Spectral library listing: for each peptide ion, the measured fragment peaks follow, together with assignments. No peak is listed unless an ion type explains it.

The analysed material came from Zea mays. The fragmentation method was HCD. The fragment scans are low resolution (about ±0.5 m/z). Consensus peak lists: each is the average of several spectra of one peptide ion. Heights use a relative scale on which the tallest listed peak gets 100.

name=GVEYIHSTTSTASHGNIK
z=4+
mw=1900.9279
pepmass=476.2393
(136.2, 75) = imm Y
(147.3, 69) = y1
(157.2, 55) = b2
(260.3, 30) = y2
(328.4, 34) = y6^2
(414.4, 33) = y4-NH3 or y8^2
(431.4, 92) = y4
(444.4, 46) = b8^2
(447.8, 56) = y13^3
(568.4, 76) = y5
(602.5, 39) = y12^2
(655.5, 100) = y6
(662.1, 32) = y13-H2O^2
(671.0, 52) = y13^2
(726.5, 73) = y7
(827.5, 35) = y8
(914.6, 38) = y9
//
Confidence: almost certain